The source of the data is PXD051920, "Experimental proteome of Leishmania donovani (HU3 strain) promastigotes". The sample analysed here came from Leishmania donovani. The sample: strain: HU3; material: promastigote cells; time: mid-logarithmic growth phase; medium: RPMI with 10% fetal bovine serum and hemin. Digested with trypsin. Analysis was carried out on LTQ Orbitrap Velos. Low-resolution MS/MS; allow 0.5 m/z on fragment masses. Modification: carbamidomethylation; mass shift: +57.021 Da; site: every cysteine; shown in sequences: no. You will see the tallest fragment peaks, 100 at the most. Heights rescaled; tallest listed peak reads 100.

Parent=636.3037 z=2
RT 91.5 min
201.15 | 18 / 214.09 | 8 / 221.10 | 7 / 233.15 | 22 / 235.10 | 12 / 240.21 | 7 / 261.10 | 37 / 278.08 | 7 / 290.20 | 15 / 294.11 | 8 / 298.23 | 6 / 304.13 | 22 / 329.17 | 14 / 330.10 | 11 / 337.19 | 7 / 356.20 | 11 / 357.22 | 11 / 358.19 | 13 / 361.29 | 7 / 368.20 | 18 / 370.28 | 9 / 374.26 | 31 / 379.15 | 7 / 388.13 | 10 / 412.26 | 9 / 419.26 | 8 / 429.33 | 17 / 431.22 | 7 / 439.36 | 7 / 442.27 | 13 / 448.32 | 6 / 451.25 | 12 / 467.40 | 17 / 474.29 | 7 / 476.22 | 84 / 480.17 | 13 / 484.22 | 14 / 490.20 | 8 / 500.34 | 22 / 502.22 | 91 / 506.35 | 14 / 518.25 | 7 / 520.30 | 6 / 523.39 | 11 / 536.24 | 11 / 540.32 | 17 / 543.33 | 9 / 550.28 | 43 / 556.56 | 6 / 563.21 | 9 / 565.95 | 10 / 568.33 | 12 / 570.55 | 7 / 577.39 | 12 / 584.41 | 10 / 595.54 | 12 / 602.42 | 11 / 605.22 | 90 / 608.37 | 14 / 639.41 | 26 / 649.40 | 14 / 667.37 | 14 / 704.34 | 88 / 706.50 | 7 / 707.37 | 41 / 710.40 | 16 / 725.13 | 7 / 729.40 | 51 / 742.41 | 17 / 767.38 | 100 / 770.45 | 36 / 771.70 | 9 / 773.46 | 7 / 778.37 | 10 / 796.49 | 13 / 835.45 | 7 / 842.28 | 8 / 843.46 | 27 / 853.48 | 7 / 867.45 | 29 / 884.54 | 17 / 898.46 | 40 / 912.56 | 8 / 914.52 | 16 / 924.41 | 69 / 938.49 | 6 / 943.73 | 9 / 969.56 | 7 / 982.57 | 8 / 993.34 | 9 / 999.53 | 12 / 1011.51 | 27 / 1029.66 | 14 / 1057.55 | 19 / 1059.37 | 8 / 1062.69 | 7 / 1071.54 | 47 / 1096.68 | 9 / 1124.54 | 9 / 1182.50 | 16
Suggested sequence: VTFGYVEGEDR (very strong, 99%)
Formula: C56H82N14O20 | Matched intensity: 34% | Bonds covered: 8 of 10 | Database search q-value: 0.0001 | Stretches of unproven order: V1-T2, D10-R11
Matched peaks: b2 = 201.15 | y2 = 290.20 | y5-H2O²⁺ = 294.11 | y3 = 419.26 | y4 = 476.22 | y9²⁺ = 536.24 | a5 = 540.32 | b5-H2O = 550.28 | b5 = 568.33 | y5 = 605.22 | a6 = 639.41 | b6-H2O = 649.40 | b6 = 667.37 | y6 = 704.34 | b7-H2O = 778.37 | b7 = 796.49 | b8-H2O = 835.45 | b8 = 853.48 | y7 = 867.45 | y8 = 924.41 | b9 = 982.57 | y9 = 1071.54